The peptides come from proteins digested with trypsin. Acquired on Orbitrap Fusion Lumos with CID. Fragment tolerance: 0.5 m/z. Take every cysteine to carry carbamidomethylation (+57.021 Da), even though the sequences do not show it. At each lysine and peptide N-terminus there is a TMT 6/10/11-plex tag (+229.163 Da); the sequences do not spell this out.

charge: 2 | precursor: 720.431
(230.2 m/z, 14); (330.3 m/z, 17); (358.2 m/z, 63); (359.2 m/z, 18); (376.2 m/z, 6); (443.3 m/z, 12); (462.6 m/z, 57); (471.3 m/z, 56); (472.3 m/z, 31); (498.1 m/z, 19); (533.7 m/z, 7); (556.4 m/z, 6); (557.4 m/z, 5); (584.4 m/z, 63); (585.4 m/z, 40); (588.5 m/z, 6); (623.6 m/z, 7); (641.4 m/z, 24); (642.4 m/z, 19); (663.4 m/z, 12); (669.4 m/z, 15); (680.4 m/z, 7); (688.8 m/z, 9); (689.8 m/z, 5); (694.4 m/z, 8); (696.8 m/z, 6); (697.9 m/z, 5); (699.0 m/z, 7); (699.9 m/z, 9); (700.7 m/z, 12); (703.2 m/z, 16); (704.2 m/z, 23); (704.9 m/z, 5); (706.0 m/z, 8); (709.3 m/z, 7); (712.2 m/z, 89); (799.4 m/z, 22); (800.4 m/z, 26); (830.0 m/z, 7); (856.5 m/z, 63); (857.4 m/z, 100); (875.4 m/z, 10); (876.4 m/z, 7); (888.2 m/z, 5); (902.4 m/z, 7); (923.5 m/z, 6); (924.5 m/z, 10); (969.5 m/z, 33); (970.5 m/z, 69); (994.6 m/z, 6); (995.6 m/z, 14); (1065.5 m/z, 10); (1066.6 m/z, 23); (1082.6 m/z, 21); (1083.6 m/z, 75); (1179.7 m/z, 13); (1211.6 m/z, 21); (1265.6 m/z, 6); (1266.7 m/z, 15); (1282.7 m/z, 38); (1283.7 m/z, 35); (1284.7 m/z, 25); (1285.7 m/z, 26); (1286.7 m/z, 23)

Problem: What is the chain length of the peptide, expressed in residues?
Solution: It contains 12 residues.

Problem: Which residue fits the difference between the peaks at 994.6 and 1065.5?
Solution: Gap of 70.9 observed, consistent with residue mass 71.0 for alanine (A).

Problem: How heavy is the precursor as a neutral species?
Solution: From (m/z − 1.00728) × 2 we get 1438.847 Da.

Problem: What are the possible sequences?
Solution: QLLGPNAAALSR
Match probability: 0.99

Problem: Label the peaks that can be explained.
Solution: 330.3 = a1, 358.2 = b1, 359.2 = b1 M+1, 443.3 = a2, 471.3 = b2, 556.4 = a3, 584.4 = b3, 641.4 = b4, 799.4 = y8, 856.5 = y9, 923.5 = b7, 969.5 = y10, 994.6 = b8, 1065.5 = b9, 1082.6 = y11, 1265.6 = b11